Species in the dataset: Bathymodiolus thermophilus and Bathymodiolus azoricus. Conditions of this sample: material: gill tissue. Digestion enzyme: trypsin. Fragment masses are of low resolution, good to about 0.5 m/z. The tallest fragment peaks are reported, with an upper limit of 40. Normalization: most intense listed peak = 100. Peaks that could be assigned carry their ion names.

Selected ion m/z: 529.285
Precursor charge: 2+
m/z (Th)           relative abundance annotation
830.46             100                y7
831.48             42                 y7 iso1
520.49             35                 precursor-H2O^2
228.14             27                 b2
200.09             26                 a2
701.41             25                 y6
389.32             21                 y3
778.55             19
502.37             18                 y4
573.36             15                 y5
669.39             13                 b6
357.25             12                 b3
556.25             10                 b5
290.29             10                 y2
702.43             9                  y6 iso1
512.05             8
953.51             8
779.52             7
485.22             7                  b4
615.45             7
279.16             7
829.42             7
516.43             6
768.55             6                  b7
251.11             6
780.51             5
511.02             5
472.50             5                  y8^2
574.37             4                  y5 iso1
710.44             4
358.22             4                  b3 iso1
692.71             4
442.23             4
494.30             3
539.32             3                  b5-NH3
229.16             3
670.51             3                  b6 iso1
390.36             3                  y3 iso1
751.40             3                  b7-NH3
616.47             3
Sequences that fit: {"NIEQAIVDR": 0.99}
Modifications: none
Molecular formula: C44H76N14O16
Calculated monoisotopic mass: 1056.5564 Da
Explained intensity: 79%
Bonds covered: 7 of 8
Neutral mass: 1056.555 Da